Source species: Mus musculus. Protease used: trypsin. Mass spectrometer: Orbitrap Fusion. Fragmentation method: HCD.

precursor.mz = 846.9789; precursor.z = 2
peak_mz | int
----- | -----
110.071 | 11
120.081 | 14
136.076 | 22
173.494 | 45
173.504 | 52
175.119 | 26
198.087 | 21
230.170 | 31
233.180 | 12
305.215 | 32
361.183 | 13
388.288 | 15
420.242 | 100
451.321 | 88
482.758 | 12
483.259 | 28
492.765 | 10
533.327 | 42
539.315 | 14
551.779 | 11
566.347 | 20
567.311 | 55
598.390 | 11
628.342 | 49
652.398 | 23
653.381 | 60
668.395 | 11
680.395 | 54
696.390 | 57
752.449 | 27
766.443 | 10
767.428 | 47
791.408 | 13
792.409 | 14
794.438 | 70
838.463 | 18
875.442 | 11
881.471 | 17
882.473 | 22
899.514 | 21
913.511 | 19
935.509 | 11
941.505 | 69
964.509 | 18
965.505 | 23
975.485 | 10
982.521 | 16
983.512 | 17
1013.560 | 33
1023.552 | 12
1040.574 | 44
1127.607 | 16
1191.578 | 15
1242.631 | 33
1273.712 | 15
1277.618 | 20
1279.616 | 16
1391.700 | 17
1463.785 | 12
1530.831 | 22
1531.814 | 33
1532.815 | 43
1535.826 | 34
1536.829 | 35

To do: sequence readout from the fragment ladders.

Given a precursor m/z of 846.9789 and a charge of 2+, the neutral mass equals 1691.943 Da.

y series (read from the C-terminus; start 19.018, water plus a proton):
y1 451.321: +432.303 = K(+304.21)
y2 566.347: +115.026 = D
y3 653.381: +87.034 = S
y4 752.449: +99.068 = V
y5 899.514: +147.065 = F
y6 1013.560: +114.046 = N
y8 1273.712: +260.152 = a gap that could be F + L/I
How far from the last y ion to MH+? 419.24 = D with the terminal +304.21

b-ion series, N-terminus onward, starting at 1.007 (a proton):
b1 420.242: +419.235 = D with the terminal +304.21
b2 567.311: +147.069 = F
b3 680.395: +113.084 = L/I
b4 794.438: +114.043 = N
b5 941.505: +147.067 = F
b6 1040.574: +99.069 = V
b7 1127.607: +87.033 = S
b8 1242.631: +115.024 = D
End of the b ladder to MH+ - H2O: 432.31 = K(+304.21)

The peptide matched here is [TMTpro]-DFINFVSDK[TMTpro]; its mass is calculated as 1691.938 Da. The masses do not tell L from I, so that choice is not read from the ladders.

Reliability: high, 99%
Fragment assignments: 120.08 -> immonium F | 305.22 -> tag ion | 420.24 -> b1 | 451.32 -> y1 | 539.32 -> a2 | 566.35 -> y2 | 567.31 -> b2 | 652.40 -> a3 | 653.38 -> y3 | 680.40 -> b3 | 752.45 -> y4 | 766.44 -> a4 | 794.44 -> b4 | 838.46 -> precursor-NH3^2+ | 899.51 -> y5 | 913.51 -> a5 | 941.51 -> b5 | 1013.56 -> y6 | 1023.55 -> b6-NH3 | 1040.57 -> b6 | 1127.61 -> b7 | 1242.63 -> b8 | 1273.71 -> y8
Another precursor seems to contribute: [TMTpro]-DLYANTVLSGGTTM[Oxidation]YPGIADR, charge 3, m/z 845.76; its peaks: 175.12 -> y1 | 361.18 -> y3 | 533.33 -> b2 | 628.34 -> y6 | 696.39 -> b3 | 767.43 -> b4 | 791.41 -> y7 | 881.47 -> b5 | 982.52 -> b6